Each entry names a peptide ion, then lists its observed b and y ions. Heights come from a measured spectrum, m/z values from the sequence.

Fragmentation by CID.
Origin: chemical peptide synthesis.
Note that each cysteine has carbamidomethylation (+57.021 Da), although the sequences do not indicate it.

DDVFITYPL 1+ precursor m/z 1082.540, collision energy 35
477.198	3	b4
493.266	3	y4
590.282	5	b5
606.350	3	y5
691.330	6	b6
753.418	1	y6
854.393	100	b7
951.446	1	b8

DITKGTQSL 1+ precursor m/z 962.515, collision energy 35
330.166	9	b3
458.261	5	b4
505.262	9	y5
515.282	19	b5
616.330	32	b6
633.357	96	y6
734.404	100	y7
744.389	63	b7
831.421	45	b8
847.488	45	y8

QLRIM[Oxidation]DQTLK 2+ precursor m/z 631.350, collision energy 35
260.197	6	y2
361.245	6	y3
387.202	6	b6^2+
489.303	75	y4
501.755	12	b8^2+
511.335	6	b4
558.298	19	b9^2+
567.321	38	y9^2+
604.330	31	y5
773.397	100	b6
864.450	6	y7
901.456	6	b7
1002.504	12	b8
1115.588	31	b9

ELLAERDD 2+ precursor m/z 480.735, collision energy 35
243.134	14	b2
249.072	10	y2
303.130	10	y5^2+
356.218	12	b3
359.672	22	y6^2+
405.173	63	y3
414.217	100	b7^2+
416.214	15	y7^2+
427.255	34	b4
534.215	73	y4
556.298	10	b5
605.253	83	y5
712.399	5	b6
718.337	29	y6
827.426	15	b7

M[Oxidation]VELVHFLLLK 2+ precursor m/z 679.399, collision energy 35
247.111	17	b2
260.197	11	y2
373.281	13	y3
376.154	37	b3
385.750	2	y6^2+
435.284	1	y7^2+
436.720	2	b7^2+
486.365	14	y4
489.238	34	b4
491.826	3	y8^2+
493.262	6	b8^2+
549.804	7	b9^2+
556.347	26	y9^2+
588.306	16	b5
606.346	7	b10^2+
633.433	58	y5
725.365	17	b6
770.492	100	y6
869.561	70	y7
872.433	11	b7
982.645	61	y8
985.518	27	b8
1098.602	39	b9
1111.687	81	y9
1210.756	6	y10
1211.686	31	b10

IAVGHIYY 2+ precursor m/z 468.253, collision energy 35
182.081	28	y1
185.128	33	b2
239.642	5	b5^2+
284.197	3	b3
296.184	1	b6^2+
345.145	15	y2
376.192	13	y6^2+
377.716	10	b7^2+
411.711	5	y7^2+
478.277	2	b5
591.361	14	b6
595.287	3	y4
652.309	17	y5
751.377	100	y6
754.425	65	b7
822.414	19	y7